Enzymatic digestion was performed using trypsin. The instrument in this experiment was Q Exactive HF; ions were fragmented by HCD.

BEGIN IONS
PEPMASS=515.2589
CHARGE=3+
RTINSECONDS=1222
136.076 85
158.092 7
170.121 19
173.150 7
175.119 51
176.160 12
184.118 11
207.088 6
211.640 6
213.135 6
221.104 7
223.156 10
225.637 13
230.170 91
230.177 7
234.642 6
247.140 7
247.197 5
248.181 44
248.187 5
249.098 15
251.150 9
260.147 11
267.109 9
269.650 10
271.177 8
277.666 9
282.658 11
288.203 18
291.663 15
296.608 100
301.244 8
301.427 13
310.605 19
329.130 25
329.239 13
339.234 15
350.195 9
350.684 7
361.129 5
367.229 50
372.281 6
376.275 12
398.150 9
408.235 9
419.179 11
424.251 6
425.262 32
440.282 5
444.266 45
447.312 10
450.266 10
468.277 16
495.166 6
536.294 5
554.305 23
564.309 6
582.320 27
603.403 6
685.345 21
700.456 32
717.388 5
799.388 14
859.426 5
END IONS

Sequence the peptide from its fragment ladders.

With m/z 515.2589 and charge 3+, the precursor has a neutral mass of 1542.755 Da.

Reading the y ions from the C-terminus, with water plus a proton (19.018) as the start:
y1 175.119: +156.101 = R
y2 288.203: +113.084 = L/I
y3 425.262: +137.059 = H
y4 554.305: +129.043 = E
y5 685.345: +131.040 = M
y6 799.388: +114.043 = N
From the final y ion to the full peptide (MH+): 744.37 = a gap that this step does not resolve

b ladder, read from the N-terminal end, beginning with a proton (1.007):
b1 367.229: +366.222 = H with the terminal +229.16
b2 468.277: +101.048 = T
b3 582.320: +114.043 = N
b5 859.426: +277.106 = a gap that fits N + Y (order open)

The complement of y 799.388 lies 163.06 from b 582.320: Y

We match the spectrum to (+229.16)-HTNYNMEHIR, calculated mass 1542.756 Da. The ladders do not distinguish L from I.

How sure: 99%
Ion assignments:
175.119: y1
288.203: y2
425.262: y3
213.135: y3++
554.305: y4
685.345: y5
799.388: y6
367.229: b1
184.118: b1++
468.277: b2
234.642: b2++
582.320: b3
291.663: b3++
859.426: b5
158.092: y1-NH3
271.177: y2-NH3
408.235: y3-NH3
536.294: y4-H2O
450.266: b2-H2O
225.637: b2-H2O++
564.309: b3-H2O
282.658: b3-H2O++
339.234: a1
440.282: a2
223.156: int(HI-CO)
249.098: int(EH-H2O)
251.150: int(HI)
267.109: int(EH)
398.150: int(MEH)
136.076: imm(Y)
230.170: whole tag